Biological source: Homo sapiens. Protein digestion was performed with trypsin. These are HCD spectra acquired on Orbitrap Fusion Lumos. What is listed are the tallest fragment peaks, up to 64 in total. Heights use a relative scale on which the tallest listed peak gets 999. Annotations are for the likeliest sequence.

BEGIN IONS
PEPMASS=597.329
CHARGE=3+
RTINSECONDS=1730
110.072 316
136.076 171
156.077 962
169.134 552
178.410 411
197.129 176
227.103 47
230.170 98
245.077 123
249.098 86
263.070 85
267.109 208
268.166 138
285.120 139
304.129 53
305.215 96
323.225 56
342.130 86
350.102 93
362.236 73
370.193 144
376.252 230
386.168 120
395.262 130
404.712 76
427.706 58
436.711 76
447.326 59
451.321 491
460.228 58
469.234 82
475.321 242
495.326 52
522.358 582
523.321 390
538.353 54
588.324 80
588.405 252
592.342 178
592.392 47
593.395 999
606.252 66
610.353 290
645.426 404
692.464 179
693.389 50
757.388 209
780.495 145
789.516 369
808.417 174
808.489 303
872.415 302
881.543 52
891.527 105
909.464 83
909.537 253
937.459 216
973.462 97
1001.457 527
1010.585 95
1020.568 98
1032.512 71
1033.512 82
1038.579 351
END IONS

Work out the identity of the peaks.
y(1) at 451.32; y(2) at 522.36; y(3) at 593.40; y(4) at 692.46; y(5) at 789.52; y(5)++ at 395.26; b(1) at 376.25; b(2) at 523.32; b(3) at 610.35; b(4) at 757.39; b(5) at 872.42; b(6) at 1001.46; b(3)-H2O at 592.34; b(4)-CH4SO at 693.39; b(5)-CH4SO at 808.42; b(6)-CH4SO at 937.46; a(2) at 495.33; a(6) at 973.46; internal PVA at 268.17; internal DEP at 342.13; internal SM(+15.99)D at 350.10; intact tag at 305.22

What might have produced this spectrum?
(+304.21)-AFSM(+15.99)DEPVAAK(+304.21)
Est. probability: 0.99
Not ruled out: none in contention

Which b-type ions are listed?
b1, b2, b3, b4, b5 and b6.

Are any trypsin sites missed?
Zero missed sites.